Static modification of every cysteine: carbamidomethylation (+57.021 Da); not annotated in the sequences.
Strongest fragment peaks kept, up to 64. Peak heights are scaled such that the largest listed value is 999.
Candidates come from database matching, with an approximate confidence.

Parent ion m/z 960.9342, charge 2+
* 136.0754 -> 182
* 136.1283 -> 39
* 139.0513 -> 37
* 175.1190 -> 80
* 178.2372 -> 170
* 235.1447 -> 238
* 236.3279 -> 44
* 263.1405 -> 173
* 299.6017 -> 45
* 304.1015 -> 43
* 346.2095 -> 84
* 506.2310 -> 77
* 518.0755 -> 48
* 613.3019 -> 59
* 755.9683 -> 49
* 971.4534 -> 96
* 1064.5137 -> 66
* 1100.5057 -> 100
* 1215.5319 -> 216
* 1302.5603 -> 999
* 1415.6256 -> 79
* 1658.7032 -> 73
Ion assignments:
* 175.1190 = y1
* 613.3019 = y5
* 971.4534 = y8
* 1100.5057 = y9
* 1215.5319 = y10
* 1302.5603 = y11
* 1415.6256 = y12
* 1658.7032 = y14
* 263.1405 = b2
* 506.2310 = b4
* 235.1447 = a2
* 136.0754 = Imm-Y
Potential peptides:
1. YVENISDETQEGAFYR (prob. 0.99)
Molecular formula: C84H121N21O31; Theoretical neutral mass: 1919.8537 Da; Share of listed intensity explained: 79%; Backbone bonds with an ion: 8 of 15; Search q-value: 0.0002; Measured neutral mass: 1919.854 Da

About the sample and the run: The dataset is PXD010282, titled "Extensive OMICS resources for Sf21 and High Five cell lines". Species in the dataset: Spodoptera frugiperda and Trichoplusia ni. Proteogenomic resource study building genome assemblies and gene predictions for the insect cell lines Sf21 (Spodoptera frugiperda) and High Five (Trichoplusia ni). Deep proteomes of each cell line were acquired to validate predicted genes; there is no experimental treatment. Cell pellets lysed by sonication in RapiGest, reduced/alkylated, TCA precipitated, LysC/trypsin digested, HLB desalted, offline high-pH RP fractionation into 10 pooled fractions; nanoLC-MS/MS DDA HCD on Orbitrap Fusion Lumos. Sample conditions: strain: High Five; material: cells; extract: tryptic peptides, high pH reversed-phase prefractionated; method: MaxQuant Andromeda peak list, HCD FTMS. Enzymatic digestion was performed using trypsin. Charge deconvolution was applied to those fragments whose charge was readable.